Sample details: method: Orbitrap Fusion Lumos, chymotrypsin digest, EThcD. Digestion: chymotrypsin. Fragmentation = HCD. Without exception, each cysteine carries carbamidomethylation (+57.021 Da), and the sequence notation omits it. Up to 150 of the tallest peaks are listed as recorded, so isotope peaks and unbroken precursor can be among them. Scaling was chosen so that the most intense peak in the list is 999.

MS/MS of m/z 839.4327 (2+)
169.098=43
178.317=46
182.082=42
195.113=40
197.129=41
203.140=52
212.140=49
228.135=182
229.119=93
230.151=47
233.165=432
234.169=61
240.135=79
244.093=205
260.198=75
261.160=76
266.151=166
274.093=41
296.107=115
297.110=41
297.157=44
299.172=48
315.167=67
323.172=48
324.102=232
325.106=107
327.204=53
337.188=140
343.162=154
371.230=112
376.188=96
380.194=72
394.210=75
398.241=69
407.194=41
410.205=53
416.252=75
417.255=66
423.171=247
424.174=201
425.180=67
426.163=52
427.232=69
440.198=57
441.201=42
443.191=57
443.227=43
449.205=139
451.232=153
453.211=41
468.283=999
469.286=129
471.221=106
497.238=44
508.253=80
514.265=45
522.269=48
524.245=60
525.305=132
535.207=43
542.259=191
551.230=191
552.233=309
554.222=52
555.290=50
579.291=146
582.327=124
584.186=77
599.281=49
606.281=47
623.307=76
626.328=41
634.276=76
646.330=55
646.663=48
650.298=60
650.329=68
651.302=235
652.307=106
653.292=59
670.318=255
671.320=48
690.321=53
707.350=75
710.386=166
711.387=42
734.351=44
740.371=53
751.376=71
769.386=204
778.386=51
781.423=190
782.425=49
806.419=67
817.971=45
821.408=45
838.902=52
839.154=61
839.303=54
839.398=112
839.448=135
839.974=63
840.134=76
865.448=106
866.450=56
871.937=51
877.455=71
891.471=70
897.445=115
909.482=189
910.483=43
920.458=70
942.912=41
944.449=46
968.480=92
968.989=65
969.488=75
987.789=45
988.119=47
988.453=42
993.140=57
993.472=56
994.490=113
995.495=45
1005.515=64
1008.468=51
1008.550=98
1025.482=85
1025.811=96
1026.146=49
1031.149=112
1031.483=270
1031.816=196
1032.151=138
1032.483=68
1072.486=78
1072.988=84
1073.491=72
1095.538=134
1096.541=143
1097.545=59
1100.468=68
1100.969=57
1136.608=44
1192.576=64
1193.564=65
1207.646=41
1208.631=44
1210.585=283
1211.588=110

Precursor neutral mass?
Evaluating 2 × (m/z − 1.00728) gives 1676.851 Da.

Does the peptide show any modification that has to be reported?
No, there is none to report.

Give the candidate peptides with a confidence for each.
GGEVQAGAVQAGAGGPPAAL, probability 0.99

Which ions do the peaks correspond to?
203.14  y2
228.14  internal-GAV
240.14  internal-PAA
244.09  b3
266.15  internal-PPA
299.17  internal-VQA
315.17  a4
323.17  internal-GPPA
337.19  internal-PPAA
343.16  b4
371.23  y4
443.23  a5
453.21  b5-H2O
468.28  y5
469.29  y5 M+1
471.22  b5
514.27  a6
524.25  b6-H2O
525.31  y6
542.26  b6
582.33  y7
599.28  b7
653.29  b8-NH3
670.32  b8
671.32  b8 M+1
710.39  y9
711.39  y9 M+1
751.38  b9-H2O
769.39  b9
781.42  y10
782.43  y10 M+1
897.45  b10
909.48  y11
910.48  y11 M+1
968.48  b11
969.49  b11 M+1
1008.55  y12
1096.54  b13
1097.55  b13 M+1
1136.61  y14
1192.58  b15-H2O
1193.56  b15-NH3
1207.65  y15
1210.59  b15
1211.59  b15 M+1
Likely also present: FIDFVARETTCSKESNEELTESCETKKL (4+, m/z 838.65): y2 260.20, b2 261.16, b3 376.19, y7 865.45, y8 994.49, y9 1095.54, y10 1208.63